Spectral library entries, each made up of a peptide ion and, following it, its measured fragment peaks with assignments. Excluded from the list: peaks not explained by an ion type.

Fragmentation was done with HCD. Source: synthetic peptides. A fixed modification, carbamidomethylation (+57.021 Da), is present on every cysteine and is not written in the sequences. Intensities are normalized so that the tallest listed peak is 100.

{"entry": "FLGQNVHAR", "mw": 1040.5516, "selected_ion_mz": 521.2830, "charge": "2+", "mz": [110.07, 120.08, 171.11, 175.12, 186.09, 209.10, 233.16, 237.13, 246.16, 261.16, 298.67, 299.17, 300.13, 318.18, 351.18, 354.18, 366.19, 382.69, 383.22, 391.21, 399.20, 439.24, 447.75, 482.28, 579.30, 596.33, 707.36, 724.39, 764.38, 781.41, 877.46, 894.49], "intensity": [3, 88, 2, 14, 6, 3, 69, 1, 15, 14, 2, 2, 5, 3, 2, 8, 9, 4, 25, 10, 2, 3, 5, 13, 7, 29, 3, 9, 16, 100, 1, 9], "annotation": ["imm(H)", "imm(F)", "internal-LG", "y1", "internal-GQ", "internal-HA", "a2", "internal-VH", "y2", "b2", "y5^2", "internal-LGQ", "internal-GQN", "b3", "internal-NVH", "y6-NH3^2", "y3-NH3", "y7-NH3^2", "y3", "y7^2", "internal-GQNV", "y8-NH3^2", "y8^2", "y4", "y5-NH3", "y5", "y6-NH3", "y6", "y7-NH3", "y7", "y8-NH3", "y8"]}
Probability: 99%

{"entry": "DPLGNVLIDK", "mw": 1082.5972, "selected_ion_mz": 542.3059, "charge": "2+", "mz": [129.10, 130.09, 147.11, 172.07, 183.15, 185.09, 186.12, 195.08, 211.14, 213.09, 213.16, 214.12, 244.13, 245.11, 262.14, 268.17, 271.14, 285.16, 308.16, 326.17, 327.20, 342.20, 375.22, 382.21, 383.19, 384.22, 480.21, 484.79, 488.31, 497.23, 568.31, 587.38, 596.30, 701.42, 709.39, 741.42, 758.44, 871.53], "intensity": [14, 10, 25, 12, 24, 87, 3, 4, 8, 67, 5, 7, 7, 4, 59, 4, 57, 10, 14, 17, 8, 4, 44, 5, 6, 48, 3, 11, 33, 6, 3, 11, 12, 12, 4, 4, 100, 40], "annotation": ["y1-H2O", "y1-NH3", "y1", "internal-GN", "internal-PL-CO", "a2", "internal-NV-CO", "b2-H2O", "internal-PL", "b2", "internal-VL", "internal-NV", "y2-H2O", "y2-NH3", "y2", "internal-PLG", "internal-GNV", "internal-LGN", "b3-H2O", "b3", "internal-NVL", "internal-LID", "y3", "internal-PLGN", "b4", "internal-LGNV", "b5-NH3", "y9^2", "y4", "b5", "a6", "y5", "b6", "y6", "b7", "y7-NH3", "y7", "y8"]}
Probability: 99%

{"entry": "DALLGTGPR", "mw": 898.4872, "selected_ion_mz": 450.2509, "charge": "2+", "mz": [157.13, 159.08, 175.12, 185.13, 187.07, 199.18, 227.18, 272.16, 291.67, 300.16, 312.17, 329.19, 412.23, 413.21, 430.24, 469.25, 470.24, 487.26, 582.34, 600.35, 713.43], "intensity": [1, 19, 2, 1, 36, 10, 3, 7, 1, 27, 6, 7, 1, 1, 8, 7, 4, 100, 5, 76, 18], "annotation": ["internal-AL-CO", "a2", "y1", "internal-AL", "b2", "internal-LL-CO", "internal-LL", "a3", "y6-H2O^2", "b3", "y3-NH3", "y3", "y4-H2O", "y4-NH3", "y4", "y5-H2O", "y5-NH3", "y5", "y6-H2O", "y6", "y7"]}
Probability: 99%

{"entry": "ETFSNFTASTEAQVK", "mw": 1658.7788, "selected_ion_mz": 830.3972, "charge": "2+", "mz": [120.08, 147.11, 202.08, 203.10, 207.11, 213.09, 217.10, 221.13, 231.10, 234.12, 235.11, 246.18, 249.12, 262.12, 331.14, 349.15, 356.23, 357.21, 360.16, 374.24, 378.17, 389.17, 430.19, 445.28, 447.19, 561.24, 574.32, 675.37, 708.30, 762.40, 833.44, 916.48, 917.45, 934.48, 1063.53, 1081.55, 1195.59, 1265.60, 1282.63, 1429.70], "intensity": [93, 12, 10, 13, 10, 45, 8, 9, 26, 6, 10, 16, 8, 6, 8, 16, 9, 10, 32, 19, 9, 7, 6, 38, 15, 13, 16, 26, 20, 59, 67, 5, 5, 100, 5, 46, 24, 6, 26, 7], "annotation": ["imm(F)", "y1", "internal-SN", "a2", "internal-FS-CO", "b2-H2O", "internal-FS-H2O", "internal-TF-CO", "b2", "internal-NF-CO", "internal-FS", "y2", "internal-TF", "internal-NF", "internal-FSN-H2O", "internal-FSN", "y3-H2O", "y3-NH3", "b3-H2O", "y3", "b3", "internal-ASTE", "internal-TEAQ", "y4", "b4-H2O", "b5-H2O", "y5", "y6", "b6-H2O", "y7", "y8", "y9-H2O", "y9-NH3", "y9", "y10-H2O", "y10", "y11", "y12-NH3", "y12", "y13"]}
Probability: 99%

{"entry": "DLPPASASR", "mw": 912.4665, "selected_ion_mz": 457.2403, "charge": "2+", "mz": [141.10, 169.10, 175.12, 195.11, 201.12, 229.12, 285.65, 294.66, 334.18, 343.18, 420.22, 491.26, 570.30, 571.29, 588.31, 667.35, 668.34, 685.36], "intensity": [2, 2, 2, 1, 26, 4, 2, 40, 1, 100, 6, 10, 1, 1, 58, 1, 2, 26], "annotation": ["internal-PA-CO", "internal-PA", "y1", "internal-PP", "a2", "b2", "y6-H2O^2", "y6^2", "y7-H2O^2", "y7^2", "y4", "y5", "y6-H2O", "y6-NH3", "y6", "y7-H2O", "y7-NH3", "y7"]}
Probability: 99%

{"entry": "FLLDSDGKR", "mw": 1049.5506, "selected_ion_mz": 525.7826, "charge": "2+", "mz": [120.08, 175.12, 199.18, 201.12, 227.18, 229.12, 233.16, 261.16, 281.65, 339.16, 342.20, 360.24, 374.24, 386.70, 395.71, 452.25, 475.26, 489.27, 562.29, 659.31, 660.30, 677.32, 772.39, 773.39, 790.41, 903.49], "intensity": [46, 9, 5, 2, 3, 3, 97, 46, 3, 3, 1, 22, 2, 2, 22, 14, 4, 1, 31, 2, 2, 52, 4, 3, 100, 9], "annotation": ["imm(F)", "y1", "internal-LL-CO", "internal-LD-CO", "internal-LL", "internal-LD", "a2", "b2", "y5^2", "y6^2", "internal-LLD", "y3", "b3", "y7-H2O^2", "y7^2", "y8^2", "y4", "b4", "y5", "y6-H2O", "y6-NH3", "y6", "y7-H2O", "y7-NH3", "y7", "y8"]}
Probability: 99%